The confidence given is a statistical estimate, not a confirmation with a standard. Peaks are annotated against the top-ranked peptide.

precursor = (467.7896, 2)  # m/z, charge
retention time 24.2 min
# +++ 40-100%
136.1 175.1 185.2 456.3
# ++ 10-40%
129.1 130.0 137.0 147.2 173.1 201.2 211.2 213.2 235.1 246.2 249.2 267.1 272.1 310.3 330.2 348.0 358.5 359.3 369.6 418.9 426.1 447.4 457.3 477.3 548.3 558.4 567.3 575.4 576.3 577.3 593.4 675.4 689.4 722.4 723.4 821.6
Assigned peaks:
185.2,a(2)
456.3,y(4)
246.2,y(2)
722.4,y(6)
576.3,b(5)
147.2,y(1)
593.4,y(5)
129.1,y(1)-18
575.4,y(5)-18
213.2,b(2)
821.6,y(7)
457.3,y(4) isotope
577.3,b(5) isotope
548.3,a(5)
689.4,b(6)
359.3,y(3)
Hits: {"LVEHPLVK": "99%"}
Molecular formula: C44H75N11O11
Calculated monoisotopic mass: 933.5648 Da
Explained intensity: 53%
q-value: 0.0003
Protein: Aldehyde Dehydrogenase (MSMEI_6692, I7FVX0)
Measured neutral mass: 933.565 Da
Residues the ladder does not order: none

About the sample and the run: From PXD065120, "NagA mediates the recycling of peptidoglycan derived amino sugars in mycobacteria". Source species: Mycolicibacterium smegmatis. The sample: material: whole cells; medium: Middlebrook 7H9; time: mid-exponential phase (OD600 0.8); genotype: nagA deletion mutant. Enzyme used for proteolysis: trypsin. The spectra were recorded on Orbitrap Fusion. Low-resolution MS/MS; allow 0.5 m/z on fragment masses.